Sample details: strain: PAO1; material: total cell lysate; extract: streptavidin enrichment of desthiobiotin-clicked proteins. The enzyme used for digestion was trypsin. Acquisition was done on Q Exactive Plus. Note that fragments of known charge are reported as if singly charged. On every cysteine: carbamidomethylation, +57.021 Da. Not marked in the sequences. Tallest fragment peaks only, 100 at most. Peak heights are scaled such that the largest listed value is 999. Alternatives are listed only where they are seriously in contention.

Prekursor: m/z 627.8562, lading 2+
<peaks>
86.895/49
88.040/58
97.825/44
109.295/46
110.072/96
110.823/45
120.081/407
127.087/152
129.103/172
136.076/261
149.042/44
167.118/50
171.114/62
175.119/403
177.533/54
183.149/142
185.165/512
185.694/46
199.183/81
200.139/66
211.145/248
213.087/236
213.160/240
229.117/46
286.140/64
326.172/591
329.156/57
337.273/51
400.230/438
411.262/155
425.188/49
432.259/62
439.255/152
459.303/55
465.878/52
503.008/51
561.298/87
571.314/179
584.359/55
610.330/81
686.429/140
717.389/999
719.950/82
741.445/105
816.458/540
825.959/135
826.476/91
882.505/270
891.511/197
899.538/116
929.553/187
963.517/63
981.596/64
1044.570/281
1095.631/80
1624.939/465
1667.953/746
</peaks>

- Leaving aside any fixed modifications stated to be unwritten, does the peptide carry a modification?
  No.

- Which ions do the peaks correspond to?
  175.12: y1
432.26: y4
561.30: y5
717.39: y7
816.46: y8
1044.57: y10
571.31: y11++
211.15: b2
326.17: b3
439.26: b4
183.15: a2
411.26: a4
286.14: GVE internal
88.04: imm(D)

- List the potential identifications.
  LPDIVGVELSGR
P(correct): 99%
Lower-ranked matches: none found

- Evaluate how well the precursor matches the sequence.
  The calculated m/z equals 627.8563; accordingly, the error equals -0.1 ppm.

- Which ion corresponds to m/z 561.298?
  That peak, m/z 561.298, is y5: the last 5 residues (ELSGR), charge 1+.

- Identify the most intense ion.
  m/z 717.389 is assigned as y7, that is, the last 7 residues (GVELSGR), charge 1+.

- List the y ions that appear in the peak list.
  y1, y4, y5, y7, y8, y10 and y11.